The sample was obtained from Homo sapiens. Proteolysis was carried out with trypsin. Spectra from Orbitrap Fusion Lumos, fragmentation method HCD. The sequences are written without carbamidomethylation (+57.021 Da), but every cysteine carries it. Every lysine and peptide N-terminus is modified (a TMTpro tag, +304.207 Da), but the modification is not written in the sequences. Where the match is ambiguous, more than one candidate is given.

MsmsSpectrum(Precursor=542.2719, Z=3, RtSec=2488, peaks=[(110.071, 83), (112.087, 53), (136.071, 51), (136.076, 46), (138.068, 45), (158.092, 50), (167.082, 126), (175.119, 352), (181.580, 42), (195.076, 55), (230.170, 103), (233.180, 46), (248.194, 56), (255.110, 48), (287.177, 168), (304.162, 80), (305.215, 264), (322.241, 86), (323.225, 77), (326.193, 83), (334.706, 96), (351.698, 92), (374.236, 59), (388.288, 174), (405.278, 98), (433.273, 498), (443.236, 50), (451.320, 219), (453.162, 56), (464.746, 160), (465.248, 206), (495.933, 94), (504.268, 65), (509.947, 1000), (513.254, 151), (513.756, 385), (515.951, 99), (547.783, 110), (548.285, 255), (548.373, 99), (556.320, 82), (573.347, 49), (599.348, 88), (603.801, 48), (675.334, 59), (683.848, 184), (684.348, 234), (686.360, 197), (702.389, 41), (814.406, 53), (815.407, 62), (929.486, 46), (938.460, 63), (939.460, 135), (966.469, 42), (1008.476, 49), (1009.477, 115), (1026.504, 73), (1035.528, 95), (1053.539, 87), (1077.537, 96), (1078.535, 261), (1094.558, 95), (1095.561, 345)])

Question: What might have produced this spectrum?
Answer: QPS(+79.97)PEEIRER (confident, 99%)

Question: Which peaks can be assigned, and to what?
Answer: 433.27 [b1]; 175.12 [y1]; 305.22 [cleaved tag]; 287.18 [y4(2+)]; 464.75 [y7(2+)]; 547.78 [y9-98(2+)]; 405.28 [a1]; 1094.56 [y9-98]; 351.70 [y5(2+)]; 599.35 [b3-98]; 556.32 [y4-17]; 304.16 [y2]; 112.09 [imm(R-17)]; 814.41 [y6-17]; 443.24 [y3-17]; 158.09 [y1-17]; 573.35 [y4]; 702.39 [y5]

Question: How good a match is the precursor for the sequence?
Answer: Using the theoretical m/z of 542.2720, one obtains an error of -0.2 ppm.

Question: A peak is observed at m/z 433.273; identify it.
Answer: Peak at m/z 433.273, assigned b1: the first residue (Q), charge 1+.

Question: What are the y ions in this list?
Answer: y1, y2, y4, y5 and y7.